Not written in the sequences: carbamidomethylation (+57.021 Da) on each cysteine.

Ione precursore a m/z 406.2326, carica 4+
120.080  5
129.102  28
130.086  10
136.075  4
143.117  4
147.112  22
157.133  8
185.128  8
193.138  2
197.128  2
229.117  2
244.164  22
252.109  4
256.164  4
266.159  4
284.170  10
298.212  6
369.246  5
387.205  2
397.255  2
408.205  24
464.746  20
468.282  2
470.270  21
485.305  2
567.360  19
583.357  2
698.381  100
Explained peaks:
* 147.112 = y1 +K
* 284.170 = y2 +H
* 397.255 = y3 +I
* 567.360 = y5 +GI
* 185.128 = b2 +LA
* 298.212 = b3 +I
* 369.246 = b4 +A
* 129.102 = y1-H2O
* 130.086 = y1-NH3
* 266.159 = y2-H2O
* 157.133 = a2
* 256.164 = internal AIA
* 387.205 = internal AIAM
Putative IDs:
1) LAIAMAQEGGIGIIHK, 90%
Modified residues: none; Elemental formula: C72H124N20O20S; Precursor error: -0.5 ppm; Intensity explained: 37%; Bond coverage: 7 of 15; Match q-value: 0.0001; Precursor neutral mass: 1620.901 Da

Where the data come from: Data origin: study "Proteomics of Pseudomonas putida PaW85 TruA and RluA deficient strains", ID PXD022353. Origin (species): Pseudomonas putida KT2440. The sample: strain: PaW85 (KT2440 isogenic); material: whole cells; genotype: rluA deletion; medium: M9 glucose + casamino acids; time: mid-log phase. Proteins were digested with trypsin. The instrument used was LTQ Orbitrap XL.